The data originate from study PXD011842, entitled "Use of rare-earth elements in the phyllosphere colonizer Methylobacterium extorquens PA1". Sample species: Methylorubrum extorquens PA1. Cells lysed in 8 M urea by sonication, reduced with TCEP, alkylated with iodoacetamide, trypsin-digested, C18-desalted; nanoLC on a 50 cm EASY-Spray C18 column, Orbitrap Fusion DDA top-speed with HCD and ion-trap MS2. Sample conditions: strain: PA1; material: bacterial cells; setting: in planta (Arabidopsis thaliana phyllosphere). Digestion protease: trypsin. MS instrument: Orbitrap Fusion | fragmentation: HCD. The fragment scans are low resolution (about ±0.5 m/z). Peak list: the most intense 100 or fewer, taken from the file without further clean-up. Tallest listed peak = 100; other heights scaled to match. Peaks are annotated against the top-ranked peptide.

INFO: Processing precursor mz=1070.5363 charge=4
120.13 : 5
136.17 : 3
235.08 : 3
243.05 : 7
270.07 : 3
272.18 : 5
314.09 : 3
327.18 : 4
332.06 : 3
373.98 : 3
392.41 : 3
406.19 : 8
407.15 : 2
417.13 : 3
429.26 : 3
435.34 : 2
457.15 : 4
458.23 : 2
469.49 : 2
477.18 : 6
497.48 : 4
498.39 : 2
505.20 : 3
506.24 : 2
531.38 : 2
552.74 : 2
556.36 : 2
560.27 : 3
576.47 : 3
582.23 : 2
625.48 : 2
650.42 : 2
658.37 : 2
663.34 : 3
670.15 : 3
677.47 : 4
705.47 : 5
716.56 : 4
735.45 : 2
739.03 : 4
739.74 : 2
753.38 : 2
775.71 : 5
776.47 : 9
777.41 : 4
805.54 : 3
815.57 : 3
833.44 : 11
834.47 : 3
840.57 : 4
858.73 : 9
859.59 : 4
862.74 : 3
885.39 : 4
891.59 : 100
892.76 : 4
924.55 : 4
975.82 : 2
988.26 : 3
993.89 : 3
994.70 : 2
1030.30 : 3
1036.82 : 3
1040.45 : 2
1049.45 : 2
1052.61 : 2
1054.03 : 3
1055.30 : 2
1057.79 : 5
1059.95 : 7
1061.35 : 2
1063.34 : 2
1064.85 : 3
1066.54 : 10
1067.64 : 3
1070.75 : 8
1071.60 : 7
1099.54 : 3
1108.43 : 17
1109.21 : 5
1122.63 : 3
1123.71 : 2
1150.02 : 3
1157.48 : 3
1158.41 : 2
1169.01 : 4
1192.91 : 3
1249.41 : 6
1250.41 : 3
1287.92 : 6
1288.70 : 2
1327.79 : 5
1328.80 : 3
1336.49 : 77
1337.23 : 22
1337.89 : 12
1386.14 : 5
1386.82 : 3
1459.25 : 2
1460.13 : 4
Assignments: 120.13: Imm-F; 136.17: Imm-Y; 243.05: b2; 406.19: b3; 407.15: b3 isotope; 505.20: b4; 705.47: b6; 776.47: b7; 777.41: b7 isotope; 833.44: b8; 834.47: b8 isotope; 858.73: y22+++; 891.59: y23+++; 1108.43: y19++; 1122.63: y9; 1123.71: y9 isotope; 1336.49: y23++; 1459.25: y25++
Interpretation: LEYVAEAGPGDFIFVPPYVPHQEINASTDEPLHC[+57.0215]VLVR
Conf.: very high
Also possible: none in contention
PTMs: carbamidomethylation on C34
Calculated monoisotopic mass: 4278.1096 Da
Bonds covered: 11 of 37
Neutral mass: 4278.116 Da
Residues the ladder does not order: L1-E2, A5-E6, P9-I13, F14-V15, P17-V19, P20-D29, E30-R38